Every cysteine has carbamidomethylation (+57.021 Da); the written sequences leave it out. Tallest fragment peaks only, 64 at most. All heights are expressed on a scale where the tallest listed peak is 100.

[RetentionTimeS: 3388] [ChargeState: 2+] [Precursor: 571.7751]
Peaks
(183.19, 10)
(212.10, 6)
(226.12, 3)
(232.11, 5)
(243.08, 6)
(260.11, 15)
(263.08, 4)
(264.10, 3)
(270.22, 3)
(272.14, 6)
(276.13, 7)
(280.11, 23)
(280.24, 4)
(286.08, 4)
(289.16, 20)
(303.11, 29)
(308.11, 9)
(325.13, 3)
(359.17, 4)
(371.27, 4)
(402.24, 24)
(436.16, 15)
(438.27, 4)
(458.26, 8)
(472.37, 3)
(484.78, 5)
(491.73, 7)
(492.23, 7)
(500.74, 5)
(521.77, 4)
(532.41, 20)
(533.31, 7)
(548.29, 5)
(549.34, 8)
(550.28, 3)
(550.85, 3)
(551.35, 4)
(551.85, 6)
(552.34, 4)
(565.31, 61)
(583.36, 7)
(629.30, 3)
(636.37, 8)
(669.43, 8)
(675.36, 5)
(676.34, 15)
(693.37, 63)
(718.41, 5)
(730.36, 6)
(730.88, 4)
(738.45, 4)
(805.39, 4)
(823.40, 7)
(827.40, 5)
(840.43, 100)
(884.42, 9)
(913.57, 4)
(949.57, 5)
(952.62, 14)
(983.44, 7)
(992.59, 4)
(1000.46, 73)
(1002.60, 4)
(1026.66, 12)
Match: (+43.01)-VCFQYLNR (prob. 0.99)
Chemical formula: C50H75N15O14S
Monoisotopic mass: 1141.5339 Da
Mass error: +1.6 ppm
Explained intensity: 64%
Protein match: Protein-arginine deiminase type-2 (PADI2, Q9Y2J8)
Taxon: Homo sapiens
Residues the ladder does not order: N7-R8
Peak labels:
y2-NH3 272.14
internal FQ 276.13
internal CF-CO 280.11
y2 289.16
b2 303.11
internal CF 308.11
y3 402.24
internal CFQ 436.16
y7-NH3^2 492.23
y7^2 500.74
y4-NH3 548.29
y4 565.31
y5-NH3 676.34
y5 693.37
y6-NH3 823.40
y6 840.43
y7-NH3 983.44
y7 1000.46

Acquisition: The origin of the sample is Homo sapiens. The sample: strain: BT-474; material: cultured breast cancer cells; extract: full proteome, hydrophilic strong anion exchange fractionation; fraction: 3. Digestion: trypsin. The technique used to fragment the peptides was HCD.